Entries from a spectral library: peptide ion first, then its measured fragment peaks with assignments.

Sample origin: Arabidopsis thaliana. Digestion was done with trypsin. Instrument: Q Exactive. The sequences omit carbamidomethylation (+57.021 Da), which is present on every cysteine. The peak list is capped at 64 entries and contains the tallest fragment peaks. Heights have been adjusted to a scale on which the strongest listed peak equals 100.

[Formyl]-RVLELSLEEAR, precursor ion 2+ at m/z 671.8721
<peaks>
moz: 649.364 | y: 15
moz: 662.872 | y: 55 | annotation: parent-H2O++
moz: 704.356 | y: 37 | annotation: y6
moz: 744.444 | y: 12
moz: 755.349 | y: 14
moz: 802.406 | y: 11
moz: 817.443 | y: 43 | annotation: y7
moz: 839.511 | y: 20 | annotation: b7
moz: 844.430 | y: 12
moz: 857.522 | y: 18
moz: 861.461 | y: 48
moz: 940.547 | y: 17 | annotation: a8
moz: 946.486 | y: 38 | annotation: y8
moz: 968.546 | y: 38 | annotation: b8
moz: 1022.479 | y: 22
moz: 1059.567 | y: 30 | annotation: y9
moz: 1069.590 | y: 41 | annotation: a9
moz: 1097.587 | y: 100 | annotation: b9
moz: 1121.562 | y: 19
moz: 1158.636 | y: 26 | annotation: y10
moz: 1168.623 | y: 28 | annotation: b10
</peaks>
Conf.: strong